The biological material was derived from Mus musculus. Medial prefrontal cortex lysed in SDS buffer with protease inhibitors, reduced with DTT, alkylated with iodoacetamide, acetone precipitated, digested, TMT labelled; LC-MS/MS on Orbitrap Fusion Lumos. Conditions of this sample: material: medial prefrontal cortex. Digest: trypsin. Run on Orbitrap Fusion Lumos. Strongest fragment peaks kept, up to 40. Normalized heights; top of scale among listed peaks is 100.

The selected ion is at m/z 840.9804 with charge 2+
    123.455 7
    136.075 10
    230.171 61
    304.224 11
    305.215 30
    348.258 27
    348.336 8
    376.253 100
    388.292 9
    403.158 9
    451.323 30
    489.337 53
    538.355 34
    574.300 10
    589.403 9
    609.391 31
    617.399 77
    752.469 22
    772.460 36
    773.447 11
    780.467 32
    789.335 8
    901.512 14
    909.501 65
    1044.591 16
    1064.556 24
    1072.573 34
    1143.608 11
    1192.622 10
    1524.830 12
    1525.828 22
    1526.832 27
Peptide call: [TMTpro]-ALQYEYASK[TMTpro]
Estimated probability: 99%
Modifications: a TMTpro tag on the N-terminus and a TMTpro tag on K9; Molecular formula: C65[13C]14H123N13[15N]4O22; Calculated monoisotopic mass: 1679.9380 Da; Precursor error: +4.9 ppm; Explained intensity: 76%; Cleavages seen: 8 of 8; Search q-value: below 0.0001; Neutral mass: 1679.946 Da; Residues the ladder does not order: none
Peak identities: 136.075 imm(Y), 305.215 intact tag, 348.258 a1, 376.253 b1, 451.323 y1, 489.337 b2, 538.355 y2, 589.403 a3, 609.391 y3, 617.399 b3, 752.469 a4, 772.460 y4, 780.467 b4, 901.512 y5, 909.501 b5, 1064.556 y6, 1072.573 b6, 1143.608 b7, 1192.622 y7